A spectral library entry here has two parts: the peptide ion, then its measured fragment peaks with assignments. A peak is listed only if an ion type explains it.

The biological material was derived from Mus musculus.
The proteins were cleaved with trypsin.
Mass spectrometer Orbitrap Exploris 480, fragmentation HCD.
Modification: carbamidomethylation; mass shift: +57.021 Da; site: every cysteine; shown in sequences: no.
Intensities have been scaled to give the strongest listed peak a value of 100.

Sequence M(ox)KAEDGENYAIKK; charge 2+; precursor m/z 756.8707
	129.102 = 100 "y1-H2O"
	130.086 = 8 "y1-NH3"
	136.076 = 12 "immonium Y"
	147.113 = 16 "y1"
	212.139 = 33 "b2-CH4SO"
	242.186 = 11 "internal IK"
	275.208 = 36 "y2"
	276.137 = 29 "b2"
	347.176 = 22 "b3"
	388.291 = 9 "y3"
	459.329 = 7 "y4"
	476.223 = 5 "b4"
	527.712 = 5 "b9²⁺"
	591.244 = 10 "b5"
	622.396 = 5 "y5"
	674.346 = 5 "y12-H2O²⁺"
	683.353 = 11 "y12²⁺"
	724.871 = 33 "precursor-CH4SO²⁺"
	736.439 = 6 "y6"
	747.861 = 9 "precursor-H2O²⁺"
	748.359 = 9 "precursor-NH3²⁺"
	891.351 = 5 "b8"
	922.497 = 27 "y8"
	1037.531 = 24 "y9"
	1054.418 = 5 "b9"
	1125.450 = 12 "b10"
	1148.556 = 5 "y10-H2O"
	1166.575 = 28 "y10"
	1174.543 = 9 "b11-CH4SO"
	1219.590 = 5 "y11-H2O"
	1237.605 = 48 "y11"
	1365.715 = 7 "y12"
Certainty: 99%

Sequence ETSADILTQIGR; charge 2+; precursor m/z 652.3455
	131.081 = 5 "internal SA-CO"
	143.117 = 4 "internal IG-CO"
	159.077 = 8 "internal SA"
	171.113 = 4 "internal IG"
	175.119 = 13 "y1"
	187.144 = 9 "internal LT-CO"
	203.103 = 17 "a2"
	213.087 = 16 "b2-H2O"
	215.139 = 5 "internal LT"
	230.114 = 5 "internal TQ"
	231.097 = 9 "b2"
	232.140 = 19 "y2"
	256.093 = 4 "internal SAD-H2O"
	274.103 = 25 "internal SAD"
	300.119 = 18 "b3-H2O"
	328.197 = 4 "y3-NH3"
	343.200 = 4 "internal LTQ"
	345.223 = 13 "y3"
	371.155 = 15 "b4-H2O"
	375.152 = 4 "internal TSAD"
	387.186 = 5 "internal SADI"
	456.259 = 5 "y4-NH3"
	473.283 = 18 "y4"
	486.182 = 28 "b5-H2O"
	504.192 = 6 "b5"
	574.330 = 74 "y5"
	599.267 = 6 "b6-H2O"
	669.400 = 5 "y6-H2O"
	687.414 = 100 "y6"
	800.498 = 51 "y7"
	915.525 = 61 "y8"
	986.561 = 24 "y9"
	1073.594 = 44 "y10"
Certainty: 99%